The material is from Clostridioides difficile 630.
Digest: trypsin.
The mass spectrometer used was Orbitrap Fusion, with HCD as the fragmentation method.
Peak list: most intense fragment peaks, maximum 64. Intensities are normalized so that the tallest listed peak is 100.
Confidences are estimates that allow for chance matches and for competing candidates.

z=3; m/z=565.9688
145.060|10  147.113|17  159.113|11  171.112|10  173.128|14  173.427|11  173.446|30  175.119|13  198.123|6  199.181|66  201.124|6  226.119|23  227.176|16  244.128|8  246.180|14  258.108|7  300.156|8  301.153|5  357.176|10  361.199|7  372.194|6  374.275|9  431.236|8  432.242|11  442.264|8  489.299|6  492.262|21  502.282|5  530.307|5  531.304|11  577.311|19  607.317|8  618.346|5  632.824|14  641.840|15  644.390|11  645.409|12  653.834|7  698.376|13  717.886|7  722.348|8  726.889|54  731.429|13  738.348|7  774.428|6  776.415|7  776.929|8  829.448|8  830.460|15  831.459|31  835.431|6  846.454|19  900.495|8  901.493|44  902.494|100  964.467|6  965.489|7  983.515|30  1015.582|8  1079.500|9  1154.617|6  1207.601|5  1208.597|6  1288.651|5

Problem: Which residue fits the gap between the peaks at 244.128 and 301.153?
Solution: Difference 57.025, in line with glycine (G) (residue mass 57.021).

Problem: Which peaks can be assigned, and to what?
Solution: y13^2 = 726.889 | y8 = 983.515 | b3-18 = 226.119 | y8^2 = 492.262 | y10^2 = 577.311 | y7 = 846.454 | y1 = 147.113 | y11^2 = 641.840 | y2 = 246.180 | y11-18^2 = 632.824 | y12^2 = 698.376 | y6 = 731.429 | b2 = 145.060 | internal-GLEG = 357.176 | y3 = 374.275 | internal-GLE = 300.156 | b3 = 244.128 | y14^2 = 776.415 | y13-18^2 = 717.886 | y8-18 = 965.489 | b12+i = 1208.597 | y4 = 489.299 | b4 = 301.153 | y5 = 618.346 | b12 = 1207.601

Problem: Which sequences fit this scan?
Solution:
#1 GSVGLEGIHDIEDKVK	almost certain

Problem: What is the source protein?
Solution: Endonuclease MutS2 (mutS2, Q189Q3), residues 61 to 76.

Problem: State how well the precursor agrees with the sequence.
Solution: Error in ppm: +0.4 (calculated m/z 565.9686).

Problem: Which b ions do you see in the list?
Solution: b2, b3, b4 and b12.

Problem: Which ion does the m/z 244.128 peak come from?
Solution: The peak at m/z 244.128 belongs to b3, i.e. the first 3 residues (GSV), charge 1+.